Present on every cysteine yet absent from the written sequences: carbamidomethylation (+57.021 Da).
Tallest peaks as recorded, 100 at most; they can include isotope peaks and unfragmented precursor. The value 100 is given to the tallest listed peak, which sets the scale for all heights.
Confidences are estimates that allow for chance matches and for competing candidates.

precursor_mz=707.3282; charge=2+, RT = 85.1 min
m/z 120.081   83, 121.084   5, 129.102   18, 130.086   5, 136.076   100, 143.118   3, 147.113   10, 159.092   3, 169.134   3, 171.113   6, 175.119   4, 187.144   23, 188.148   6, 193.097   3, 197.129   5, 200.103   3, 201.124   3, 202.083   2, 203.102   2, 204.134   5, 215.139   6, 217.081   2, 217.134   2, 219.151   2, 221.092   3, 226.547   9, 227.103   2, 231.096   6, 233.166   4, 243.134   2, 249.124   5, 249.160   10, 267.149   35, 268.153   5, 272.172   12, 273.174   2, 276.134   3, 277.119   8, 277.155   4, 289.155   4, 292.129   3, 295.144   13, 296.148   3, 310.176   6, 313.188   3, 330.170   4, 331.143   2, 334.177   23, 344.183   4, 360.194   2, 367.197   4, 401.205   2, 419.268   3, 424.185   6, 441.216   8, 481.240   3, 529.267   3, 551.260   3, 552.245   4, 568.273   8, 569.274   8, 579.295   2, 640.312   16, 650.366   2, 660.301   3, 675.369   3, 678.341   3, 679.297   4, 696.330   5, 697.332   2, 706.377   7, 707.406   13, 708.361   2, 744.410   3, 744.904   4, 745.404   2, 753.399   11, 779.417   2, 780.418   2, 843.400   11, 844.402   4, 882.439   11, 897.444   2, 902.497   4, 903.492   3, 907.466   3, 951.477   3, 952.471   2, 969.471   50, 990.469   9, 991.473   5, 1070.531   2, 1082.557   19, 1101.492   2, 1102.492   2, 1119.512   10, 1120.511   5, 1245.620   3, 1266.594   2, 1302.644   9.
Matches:
- FFEFFQSNYGK (firm)
PTMs: none; Formula: C70H88N14O18; Calculated mass: 1412.6401 Da; Precursor mass error: +1.2 ppm; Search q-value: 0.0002; Protein match: tRNA (guanine-N(1)-)-methyltransferase (trmD, H9UBZ3); Species: Fervidobacterium pennivorans; Measured neutral mass: 1412.642 Da; Stretches of unproven order: none
Annotated peaks:
m/z 136.08: imm(Y)
m/z 120.08: imm(F)
m/z 267.15: a(2)
m/z 129.10: y(1)-18
m/z 295.14: b(2)
m/z 843.40: y(7)
m/z 147.11: y(1)
m/z 1119.51: y(9)
m/z 990.47: y(8)
m/z 568.27: y(5)
m/z 277.12: FE internal
m/z 424.19: b(3)
m/z 696.33: y(6)
m/z 1120.51: y(9) iso1
m/z 991.47: y(8) iso1
m/z 121.08: imm(F) iso1
m/z 249.12: FE-28 internal
m/z 268.15: a(2) iso1
m/z 130.09: y(1)-17
m/z 204.13: y(2)
m/z 367.20: y(3)
m/z 844.40: y(7) iso1
m/z 552.25: EFFQ internal
m/z 481.24: y(4)
m/z 221.09: YG internal
m/z 276.13: FQ internal
m/z 193.10: YG-28 internal
m/z 296.15: b(2) iso1
m/z 1102.49: y(9)-17
m/z 1101.49: y(9)-18
m/z 697.33: y(6) iso1
m/z 202.08: SN internal
Apparently also in the isolation window: VNIHDVTQYFGGLGTGEIAK (3+), giving y(7) 675.37, y(10) 902.50, b(8) 907.47, b(9) 1070.53

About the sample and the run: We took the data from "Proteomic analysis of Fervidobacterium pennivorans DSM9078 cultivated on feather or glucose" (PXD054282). Source species: Fervidobacterium pennivorans DSM 9078. The sample: strain: DSM 9078; genome: CP003260. Digestion was done with trypsin. These spectra were measured on Orbitrap Exploris 480.